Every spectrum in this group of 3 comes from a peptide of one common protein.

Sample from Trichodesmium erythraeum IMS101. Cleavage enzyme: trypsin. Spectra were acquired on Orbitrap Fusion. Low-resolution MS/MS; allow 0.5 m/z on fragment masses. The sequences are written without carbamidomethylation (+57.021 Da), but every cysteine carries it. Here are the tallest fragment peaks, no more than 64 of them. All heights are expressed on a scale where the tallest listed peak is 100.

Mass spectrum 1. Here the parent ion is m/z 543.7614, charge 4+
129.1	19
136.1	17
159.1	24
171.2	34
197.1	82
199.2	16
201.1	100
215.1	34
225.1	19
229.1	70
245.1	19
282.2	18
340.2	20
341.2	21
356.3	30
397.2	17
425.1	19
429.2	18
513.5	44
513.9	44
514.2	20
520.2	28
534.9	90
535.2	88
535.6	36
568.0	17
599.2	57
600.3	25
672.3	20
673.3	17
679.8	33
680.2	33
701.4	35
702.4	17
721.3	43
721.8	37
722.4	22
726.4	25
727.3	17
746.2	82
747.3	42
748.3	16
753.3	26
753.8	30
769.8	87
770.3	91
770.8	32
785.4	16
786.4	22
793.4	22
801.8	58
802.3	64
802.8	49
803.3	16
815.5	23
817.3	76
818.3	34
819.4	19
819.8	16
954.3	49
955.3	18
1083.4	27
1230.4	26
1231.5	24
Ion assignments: y12+++ at 535.2, y5 at 746.2, y6 at 817.3, y12++ at 802.3, y4 at 599.2, y7 at 954.3, y5 iso1 at 747.3, a2 at 215.1, y6 iso1 at 818.3, y10++ at 679.8, y11++ at 753.8, y8 at 1083.4, y9 at 1230.4, y4 iso1 at 600.3, y9 iso1 at 1231.5, a7 at 786.4, b3-H2O at 340.2, b2-H2O at 225.1, y7 iso1 at 955.3, y13+++ at 568.0, Imm-Y at 136.1
Putative peptide: ELDIVPM(ox)KFEHAFYCTR (99%)

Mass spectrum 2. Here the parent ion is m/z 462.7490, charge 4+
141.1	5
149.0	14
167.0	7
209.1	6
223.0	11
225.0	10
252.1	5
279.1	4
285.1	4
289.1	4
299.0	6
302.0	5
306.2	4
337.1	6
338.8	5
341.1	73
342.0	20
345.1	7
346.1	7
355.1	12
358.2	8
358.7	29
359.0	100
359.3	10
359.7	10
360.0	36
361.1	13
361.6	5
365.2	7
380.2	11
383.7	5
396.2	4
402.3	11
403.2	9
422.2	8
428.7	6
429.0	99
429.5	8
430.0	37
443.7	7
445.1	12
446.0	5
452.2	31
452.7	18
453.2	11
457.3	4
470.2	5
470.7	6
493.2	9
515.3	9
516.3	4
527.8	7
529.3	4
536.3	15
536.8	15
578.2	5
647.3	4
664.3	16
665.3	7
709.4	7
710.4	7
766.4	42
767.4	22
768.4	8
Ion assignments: y7 at 766.4, y8++ at 452.2, y7 iso1 at 767.4, b6 at 664.3, y10++ at 536.8, b3 at 380.2, y3 at 402.3, b2-H2O at 225.0, b4 at 493.2, y4 at 515.3, y10+++ at 358.2, b6 iso1 at 665.3, y6 at 709.4, b6-NH3 at 647.3, y2 at 289.1
Putative peptide: NQHLNGIPAHGGHLINR (99%)

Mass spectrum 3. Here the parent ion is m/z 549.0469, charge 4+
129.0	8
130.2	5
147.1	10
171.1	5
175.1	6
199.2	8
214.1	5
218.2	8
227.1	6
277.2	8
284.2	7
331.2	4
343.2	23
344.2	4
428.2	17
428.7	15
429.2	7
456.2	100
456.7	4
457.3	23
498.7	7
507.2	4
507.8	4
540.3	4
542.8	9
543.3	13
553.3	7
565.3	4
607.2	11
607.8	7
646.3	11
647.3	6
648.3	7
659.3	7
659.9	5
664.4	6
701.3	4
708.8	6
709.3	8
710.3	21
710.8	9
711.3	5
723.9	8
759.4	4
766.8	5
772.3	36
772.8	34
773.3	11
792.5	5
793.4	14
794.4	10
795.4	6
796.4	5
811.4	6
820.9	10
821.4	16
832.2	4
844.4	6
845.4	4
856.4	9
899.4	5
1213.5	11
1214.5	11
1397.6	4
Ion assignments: b4 at 456.2, y14++ at 772.3, b3 at 343.2, a4 at 428.2, y15++ at 821.4, y1 at 147.1, y10++ at 542.8, y13++ at 723.9, b5++ at 277.2, y2 at 218.2, b5 at 553.3, b2 at 214.1, y3 at 331.2, y7 at 701.3, b15++ at 832.2
Putative peptide: RGELPPPEFSRPEVAAELAK (99%)

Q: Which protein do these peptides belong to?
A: Sulfate adenylyltransferase (sat, Q111K4).

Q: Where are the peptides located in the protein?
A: NQHLNGIPAHGGHLINR (2-18), ELDIVPMKFEHAFYCTR (318-334), RGELPPPEFSRPEVAAELAK (365-384).

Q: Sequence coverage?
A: A total of 54 of 388 residues (14%).